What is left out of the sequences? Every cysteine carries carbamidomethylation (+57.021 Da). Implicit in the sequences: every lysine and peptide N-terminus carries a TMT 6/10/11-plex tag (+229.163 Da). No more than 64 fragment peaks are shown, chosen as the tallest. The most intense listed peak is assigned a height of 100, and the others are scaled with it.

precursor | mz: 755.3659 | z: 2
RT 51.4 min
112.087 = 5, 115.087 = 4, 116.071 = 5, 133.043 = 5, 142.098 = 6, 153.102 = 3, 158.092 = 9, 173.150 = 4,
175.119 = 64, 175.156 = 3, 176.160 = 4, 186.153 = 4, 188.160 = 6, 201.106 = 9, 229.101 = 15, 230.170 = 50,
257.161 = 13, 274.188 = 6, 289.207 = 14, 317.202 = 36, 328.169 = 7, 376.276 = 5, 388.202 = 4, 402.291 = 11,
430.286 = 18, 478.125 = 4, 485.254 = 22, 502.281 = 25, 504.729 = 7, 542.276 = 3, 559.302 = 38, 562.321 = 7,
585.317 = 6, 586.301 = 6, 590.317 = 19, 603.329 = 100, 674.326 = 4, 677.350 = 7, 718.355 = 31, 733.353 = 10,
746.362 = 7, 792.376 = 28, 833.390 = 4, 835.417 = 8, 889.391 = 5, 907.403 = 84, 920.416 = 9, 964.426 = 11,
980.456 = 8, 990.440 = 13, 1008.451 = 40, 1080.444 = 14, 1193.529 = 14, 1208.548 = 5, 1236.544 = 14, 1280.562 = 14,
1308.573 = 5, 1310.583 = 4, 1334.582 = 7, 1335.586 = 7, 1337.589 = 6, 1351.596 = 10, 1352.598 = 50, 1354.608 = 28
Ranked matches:
1) SLCSDDTPMVR | high
Chemical formula: C58[13C]4H105N16[15N]O22S2
Error: +0.4 ppm
Matched intensity: 74%
Protein: Serine/threonine-protein phosphatase 2A 65 kDa regulatory subunit A beta isoform (PPP2R1B, P30154)
Protein positions: 184-194
Protein's organism: Homo sapiens
Neutral mass: 1508.717 Da
Residues whose order the peaks leave open: P8-M9
Fragment matches: 603.329 [y5], 907.403 [b6], 175.119 [y1], 230.170 [intact tag], 1008.451 [b7], 317.202 [b1], 718.355 [y6], 792.376 [b5], 502.281 [y4], 485.254 [y4-NH3], 590.317 [b3], 430.286 [b2], 229.101 [int(PM)], 1080.444 [y9], 289.207 [a1], 1236.544 [b9], 1193.529 [y10], 990.440 [b7-H2O], 257.161 [y2-NH3], 402.291 [a2], 920.416 [y8], 201.106 [int(PM-CO)], 158.092 [y1-NH3], 980.456 [a7], 677.350 [b4], 746.362 [prec-H2O²⁺], 562.321 [a3], 328.169 [int(PMV)], 274.188 [y2], 586.301 [y5-NH3], 585.317 [y5-H2O], 1208.548 [a9], 112.087 [immonium R-NH3], 889.391 [b6-H2O], 133.043 [immonium C(cam)], 388.202 [y3-NH3], 833.390 [y7], 478.125 [int(CSDD)]

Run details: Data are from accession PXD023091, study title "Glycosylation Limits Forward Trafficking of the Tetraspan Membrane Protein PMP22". The sample was prepared from Homo sapiens. Recorded for this sample: strain: HEK293; material: cell lysate; treatment: anti-myc co-immunoprecipitation (PMP22 bait); extract: anti-myc immunoprecipitate; method: TMT 6-plex, MudPIT LC-MS/MS. The protease here was trypsin. Ion dissociation was performed by HCD.